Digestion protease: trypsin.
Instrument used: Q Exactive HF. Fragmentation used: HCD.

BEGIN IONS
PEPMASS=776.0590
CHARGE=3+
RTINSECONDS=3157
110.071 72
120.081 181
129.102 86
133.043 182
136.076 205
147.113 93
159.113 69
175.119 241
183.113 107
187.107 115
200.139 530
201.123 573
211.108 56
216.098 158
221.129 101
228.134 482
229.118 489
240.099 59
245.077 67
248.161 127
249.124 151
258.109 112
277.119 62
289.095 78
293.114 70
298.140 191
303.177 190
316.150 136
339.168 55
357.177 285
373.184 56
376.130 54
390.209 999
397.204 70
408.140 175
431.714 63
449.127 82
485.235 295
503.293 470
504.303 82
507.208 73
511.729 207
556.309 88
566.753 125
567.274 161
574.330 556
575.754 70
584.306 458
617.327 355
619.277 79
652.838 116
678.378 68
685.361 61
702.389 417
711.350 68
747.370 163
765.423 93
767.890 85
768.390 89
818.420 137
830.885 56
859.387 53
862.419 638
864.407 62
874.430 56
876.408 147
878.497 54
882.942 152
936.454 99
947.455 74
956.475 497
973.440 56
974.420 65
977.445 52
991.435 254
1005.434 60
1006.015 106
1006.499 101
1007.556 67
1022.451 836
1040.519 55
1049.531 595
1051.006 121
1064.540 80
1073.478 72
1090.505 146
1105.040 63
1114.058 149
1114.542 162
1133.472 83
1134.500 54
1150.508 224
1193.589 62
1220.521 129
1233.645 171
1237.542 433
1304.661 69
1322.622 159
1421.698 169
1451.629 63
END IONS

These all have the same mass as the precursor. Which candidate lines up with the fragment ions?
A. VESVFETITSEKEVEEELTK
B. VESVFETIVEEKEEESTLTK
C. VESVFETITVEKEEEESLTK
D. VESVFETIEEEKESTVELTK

The answer is B. Per candidate, the matched b and y ions number 15 for A, 18 for B, 14 for C and 13 for D.

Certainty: firm
Annotated peaks: 147.113 [y1], 248.161 [y2], 678.378 [y6], 936.454 [y8], 1064.540 [y9], 1193.589 [y10], 1322.622 [y11], 1421.698 [y12], 711.350 [y12^2], 767.890 [y13^2], 818.420 [y14^2], 882.942 [y15^2], 956.475 [y16^2], 1006.015 [y17^2], 1049.531 [y18^2], 1114.058 [y19^2], 229.118 [b2], 316.150 [b3], 129.102 [y1-H2O], 874.430 [y15-NH3^2], 947.455 [y16-H2O^2], 1040.519 [y18-H2O^2], 1105.040 [y19-H2O^2], 211.108 [b2-H2O], 298.140 [b3-H2O], 397.204 [b4-H2O], 201.123 [a2], 120.081 [immonium F], 768.390 [y13^2+i]
Likely also present: NLEQVYEDVSQC(cam)C(cam)QALSQR, charge 3, m/z 776.35; its peaks: 175.119 [y1], 228.134 [b2], 303.177 [y2], 357.177 [b3], 390.209 [y3], 485.235 [b4], 503.293 [y4], 574.330 [y5], 584.306 [b5], 702.389 [y6], 747.370 [b6], 862.419 [y7], 876.408 [b7], 991.435 [b8], 1022.451 [y8], 1090.505 [b9], 1150.508 [y9], 1237.542 [y10], 1451.629 [y12]